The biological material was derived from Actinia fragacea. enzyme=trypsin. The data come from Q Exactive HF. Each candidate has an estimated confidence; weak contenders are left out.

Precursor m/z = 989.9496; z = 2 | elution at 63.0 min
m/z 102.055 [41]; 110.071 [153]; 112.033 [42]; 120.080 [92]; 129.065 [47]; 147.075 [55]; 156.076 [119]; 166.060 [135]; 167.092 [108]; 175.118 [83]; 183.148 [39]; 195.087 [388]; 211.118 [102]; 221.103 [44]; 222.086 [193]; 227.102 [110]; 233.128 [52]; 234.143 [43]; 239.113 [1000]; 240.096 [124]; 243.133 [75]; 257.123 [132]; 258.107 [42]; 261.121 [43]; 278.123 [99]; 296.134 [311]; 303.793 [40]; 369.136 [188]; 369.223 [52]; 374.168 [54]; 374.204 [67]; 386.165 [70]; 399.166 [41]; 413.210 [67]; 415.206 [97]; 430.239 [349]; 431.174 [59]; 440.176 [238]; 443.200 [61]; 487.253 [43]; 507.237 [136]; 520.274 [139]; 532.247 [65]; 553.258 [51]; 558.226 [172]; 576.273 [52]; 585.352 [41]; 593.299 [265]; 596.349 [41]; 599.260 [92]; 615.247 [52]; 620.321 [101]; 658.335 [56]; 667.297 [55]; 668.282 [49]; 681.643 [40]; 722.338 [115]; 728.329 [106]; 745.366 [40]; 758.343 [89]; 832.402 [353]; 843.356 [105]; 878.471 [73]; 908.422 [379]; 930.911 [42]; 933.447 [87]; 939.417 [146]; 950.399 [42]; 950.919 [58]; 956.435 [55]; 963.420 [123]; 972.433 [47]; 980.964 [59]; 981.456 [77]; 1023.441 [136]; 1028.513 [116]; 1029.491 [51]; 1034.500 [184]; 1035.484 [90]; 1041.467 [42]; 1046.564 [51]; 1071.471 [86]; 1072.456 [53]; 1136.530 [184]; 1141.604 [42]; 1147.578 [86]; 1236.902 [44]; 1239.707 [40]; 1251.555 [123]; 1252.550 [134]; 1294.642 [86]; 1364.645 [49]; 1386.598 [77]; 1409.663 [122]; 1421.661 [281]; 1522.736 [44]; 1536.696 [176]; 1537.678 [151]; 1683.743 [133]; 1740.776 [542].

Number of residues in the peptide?
Length: 17 residues.

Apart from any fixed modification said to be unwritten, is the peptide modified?
No.

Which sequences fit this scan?
1. THGFDGLDLDWEYPGTR | 99%

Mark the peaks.
ion	m/z
b2	239.113
y15	1740.776
HG internal	195.087
y7	908.422
y4	430.239
b3	296.134
y12	1421.661
y5	593.299
y9	1136.530
y13	1536.696
b5	558.226
Imm-H	110.071
y16++	939.417
y8	1023.441
y10 M+1	1252.550
y14	1683.743
y10	1251.555
y6	722.338
HG-CO internal	167.092
b7	728.329
b8	843.356
a2	211.118
b3-H2O	278.123
a4	415.206
Imm-F	120.080
b10	1071.471
y1	175.118
b12	1386.598
y4-NH3	413.210
b4	443.200
b9	956.435
b6	615.247
y5-NH3	576.273
YP-CO internal	233.128
y11	1364.645
b2-H2O	221.103
YP internal	261.121
y16-NH3++	930.911
Imm-E	102.055

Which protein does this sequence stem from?
Acidic mammalian chitinase-like (LOC116305530, A0A6P8IZG9, Actinia tenebrosa), residues 131 to 147; number of other genes with the same peptide: 1.

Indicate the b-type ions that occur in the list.
b2, b3, b4, b5, b6, b7, b8, b9, b10 and b12.

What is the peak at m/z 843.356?
m/z: 843.356 | Ion: b8 | Description: the first 8 residues (THGFDGLD), charge 1+

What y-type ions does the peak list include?
y1, y4, y5, y6, y7, y8, y9, y10, y11, y12, y13, y14, y15 and y16.